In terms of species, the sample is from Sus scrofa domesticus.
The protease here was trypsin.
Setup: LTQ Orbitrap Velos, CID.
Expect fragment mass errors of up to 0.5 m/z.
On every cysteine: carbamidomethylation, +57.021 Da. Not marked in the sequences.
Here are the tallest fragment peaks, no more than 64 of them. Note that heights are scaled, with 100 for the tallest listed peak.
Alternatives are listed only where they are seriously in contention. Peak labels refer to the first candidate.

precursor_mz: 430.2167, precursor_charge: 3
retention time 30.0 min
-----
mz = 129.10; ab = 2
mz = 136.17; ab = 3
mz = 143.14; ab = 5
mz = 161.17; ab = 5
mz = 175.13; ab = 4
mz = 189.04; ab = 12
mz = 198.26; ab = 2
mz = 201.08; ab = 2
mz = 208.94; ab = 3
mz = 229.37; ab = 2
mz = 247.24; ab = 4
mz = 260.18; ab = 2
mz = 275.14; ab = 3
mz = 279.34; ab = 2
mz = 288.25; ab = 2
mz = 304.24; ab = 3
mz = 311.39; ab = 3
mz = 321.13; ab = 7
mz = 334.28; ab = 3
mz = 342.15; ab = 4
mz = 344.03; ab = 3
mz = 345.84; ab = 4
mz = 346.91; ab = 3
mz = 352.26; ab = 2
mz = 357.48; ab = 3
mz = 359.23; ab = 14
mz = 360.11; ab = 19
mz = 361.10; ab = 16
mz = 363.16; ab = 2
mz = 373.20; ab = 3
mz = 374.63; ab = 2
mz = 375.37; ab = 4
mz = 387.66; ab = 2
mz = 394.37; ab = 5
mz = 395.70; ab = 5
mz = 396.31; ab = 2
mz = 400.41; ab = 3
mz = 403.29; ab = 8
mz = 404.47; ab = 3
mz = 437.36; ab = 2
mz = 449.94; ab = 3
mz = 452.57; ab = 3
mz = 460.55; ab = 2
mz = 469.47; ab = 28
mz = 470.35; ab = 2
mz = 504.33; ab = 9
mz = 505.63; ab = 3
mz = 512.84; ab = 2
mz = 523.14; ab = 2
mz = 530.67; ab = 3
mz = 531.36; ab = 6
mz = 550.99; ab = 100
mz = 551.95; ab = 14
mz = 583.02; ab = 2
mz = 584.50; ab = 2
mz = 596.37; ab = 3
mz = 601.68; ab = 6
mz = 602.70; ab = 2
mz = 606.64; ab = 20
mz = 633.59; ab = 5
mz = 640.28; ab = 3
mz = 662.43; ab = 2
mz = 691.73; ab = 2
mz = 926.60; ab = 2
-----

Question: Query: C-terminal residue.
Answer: Arginine, R.

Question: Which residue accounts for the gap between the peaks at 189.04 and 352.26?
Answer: The gap comes to 163.22. The residue that fits is tyrosine (Y), residue mass 163.06.

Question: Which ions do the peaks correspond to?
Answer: [(175.13, "y1"), (304.24, "y2"), (403.29, "y3"), (531.36, "y4"), (469.47, "y7(2+)"), (550.99, "y8(2+)"), (189.04, "b2"), (352.26, "b3"), (161.17, "a2"), (136.17, "Y immonium"), (404.47, "y3+i")]

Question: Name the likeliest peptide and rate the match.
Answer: STYFVCKVER 0.99